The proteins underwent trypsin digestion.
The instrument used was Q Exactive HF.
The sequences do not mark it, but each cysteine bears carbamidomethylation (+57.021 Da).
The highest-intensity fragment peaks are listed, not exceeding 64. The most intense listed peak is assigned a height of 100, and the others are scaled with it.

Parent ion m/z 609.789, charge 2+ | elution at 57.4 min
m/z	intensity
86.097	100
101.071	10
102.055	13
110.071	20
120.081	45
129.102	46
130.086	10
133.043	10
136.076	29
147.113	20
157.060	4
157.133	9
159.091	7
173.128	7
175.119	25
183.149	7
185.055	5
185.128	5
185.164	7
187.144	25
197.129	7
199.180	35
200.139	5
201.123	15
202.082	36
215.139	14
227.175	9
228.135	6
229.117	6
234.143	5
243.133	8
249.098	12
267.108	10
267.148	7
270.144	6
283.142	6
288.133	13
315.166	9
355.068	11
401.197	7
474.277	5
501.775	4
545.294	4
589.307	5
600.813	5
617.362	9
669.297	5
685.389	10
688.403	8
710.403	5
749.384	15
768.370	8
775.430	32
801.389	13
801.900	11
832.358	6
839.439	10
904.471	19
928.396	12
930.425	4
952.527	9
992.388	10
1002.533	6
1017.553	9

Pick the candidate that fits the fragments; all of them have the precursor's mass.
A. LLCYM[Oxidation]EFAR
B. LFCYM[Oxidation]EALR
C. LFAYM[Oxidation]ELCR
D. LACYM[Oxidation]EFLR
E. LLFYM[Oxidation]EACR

Choice A, LLCYM[Oxidation]EFAR.

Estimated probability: 98%
Explained peaks: immonium L/I (86.097), immonium E (102.055), immonium F (120.081), immonium C(cam) (133.043), immonium Y (136.076), y1 (175.119), a2 (199.180), b2 (227.175), y5 (669.297), y6 (832.358), y7-CH4SO (928.396), y7 (992.388)